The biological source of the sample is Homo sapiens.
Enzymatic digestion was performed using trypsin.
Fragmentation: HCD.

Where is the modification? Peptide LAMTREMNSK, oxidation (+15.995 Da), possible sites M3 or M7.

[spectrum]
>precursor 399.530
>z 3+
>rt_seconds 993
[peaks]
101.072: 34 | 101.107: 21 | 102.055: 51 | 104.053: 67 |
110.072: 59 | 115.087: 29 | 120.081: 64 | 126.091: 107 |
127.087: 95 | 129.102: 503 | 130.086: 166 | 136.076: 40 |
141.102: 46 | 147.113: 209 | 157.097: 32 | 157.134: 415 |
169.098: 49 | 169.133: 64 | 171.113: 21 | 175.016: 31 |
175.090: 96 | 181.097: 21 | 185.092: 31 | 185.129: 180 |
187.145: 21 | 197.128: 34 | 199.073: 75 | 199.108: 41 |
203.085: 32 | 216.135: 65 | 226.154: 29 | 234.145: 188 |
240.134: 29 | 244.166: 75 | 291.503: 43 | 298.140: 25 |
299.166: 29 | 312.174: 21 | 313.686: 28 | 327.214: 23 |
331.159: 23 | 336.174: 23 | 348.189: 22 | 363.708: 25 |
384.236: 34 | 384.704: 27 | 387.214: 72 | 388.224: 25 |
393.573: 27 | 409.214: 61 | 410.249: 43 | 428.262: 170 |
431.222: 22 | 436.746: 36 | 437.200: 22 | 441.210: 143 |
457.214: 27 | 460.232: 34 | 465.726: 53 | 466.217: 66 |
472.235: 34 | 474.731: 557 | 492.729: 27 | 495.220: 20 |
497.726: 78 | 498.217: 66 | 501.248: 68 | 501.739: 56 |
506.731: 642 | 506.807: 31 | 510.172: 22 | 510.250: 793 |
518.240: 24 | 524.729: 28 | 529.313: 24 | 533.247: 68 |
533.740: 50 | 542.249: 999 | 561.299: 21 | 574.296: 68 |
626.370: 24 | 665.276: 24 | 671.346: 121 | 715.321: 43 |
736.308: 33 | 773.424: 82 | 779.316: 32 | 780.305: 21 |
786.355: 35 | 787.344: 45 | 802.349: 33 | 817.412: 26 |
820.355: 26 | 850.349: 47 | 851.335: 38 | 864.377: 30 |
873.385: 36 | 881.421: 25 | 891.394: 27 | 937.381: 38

Judged by y7 2+ at 441.210, y4 at 495.220 and y7 at 881.421, the fit is to M7 and not to M3. The modification sits at M7, so the peptide is LAMTREM(+15.99)NSK.

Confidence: 0.99
Marked peaks: y9 2+ 542.249, y9-CH4SO 2+ 510.250, y8 2+ 506.731, y8-CH4SO 2+ 474.731, y1-H2O 129.102, a2 157.134, y1 147.113, y2 234.145, b2 185.129, y1-NH3 130.086, y7 2+ 441.210, internal AM-CO 175.090, y8-H2O 2+ 497.726, y9-H2O 2+ 533.247, Imm-M 104.053, y8-NH3 2+ 498.217, y2-H2O 216.135, y7-CH4SO 2+ 409.214, Imm-E 102.055, y9-NH3 2+ 533.740, internal AMTR 460.232, internal AM 203.085, y7-CH4SO 817.412, y7 881.421, internal MTRE 518.240, y3-NH3 331.159, y4-CH4SO 431.222, y3 348.189, Imm-K 101.107, y4 495.220